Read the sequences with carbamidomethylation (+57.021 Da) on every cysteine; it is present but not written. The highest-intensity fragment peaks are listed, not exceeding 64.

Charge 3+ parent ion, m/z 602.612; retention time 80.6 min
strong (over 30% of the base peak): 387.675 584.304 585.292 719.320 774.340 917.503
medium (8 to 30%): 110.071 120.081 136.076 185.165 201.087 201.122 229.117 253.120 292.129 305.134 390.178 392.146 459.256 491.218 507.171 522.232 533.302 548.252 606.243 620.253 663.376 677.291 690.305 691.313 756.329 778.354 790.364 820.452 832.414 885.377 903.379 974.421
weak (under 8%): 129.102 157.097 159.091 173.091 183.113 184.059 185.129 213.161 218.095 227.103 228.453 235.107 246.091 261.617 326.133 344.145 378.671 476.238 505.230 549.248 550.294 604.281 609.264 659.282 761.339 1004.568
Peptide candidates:
* IDFEDVIAEPEGTHSF (0.99)
Molecular formula: C81H116N18O29 | Intensity explained: 58% | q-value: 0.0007 | Measured neutral mass: 1804.814 Da | Cleavage: one end was not made by the enzyme | Order taken from the database: I1-D2, F3-E4, S15-F16
Ions assigned: 110.071: immonium H, 120.081: immonium F, 173.091: internal AE-CO, 185.129: internal IA, 185.165: internal VI-CO, 201.087: internal AE, 201.122: a2, 213.161: internal VI, 227.103: internal EP, 229.117: b2, 235.107: y2-H2O, 253.120: y2, 326.133: internal EDV-H2O, 344.145: internal EDV, 378.671: y7-H2O^2, 387.675: y7^2, 390.178: y3, 392.146: internal DFE, 491.218: y4, 505.230: b4, 507.171: internal DFED, 522.232: internal PEGTH, 548.252: y5, 609.264: internal PEGTHS, 620.253: b5, 659.282: y6-H2O, 677.291: y6, 719.320: b6, 756.329: y7-H2O, 774.340: y7, 832.414: b7, 885.377: y8-H2O, 903.379: y8, 974.421: y9

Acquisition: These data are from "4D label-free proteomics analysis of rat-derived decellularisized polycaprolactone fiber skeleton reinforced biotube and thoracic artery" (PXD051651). The sample was obtained from Rattus norvegicus. Experimental condition: material: decellularized polycaprolactone fiber reinforced biotube. The sample was digested using trypsin. Instrument: Orbitrap Fusion, HCD.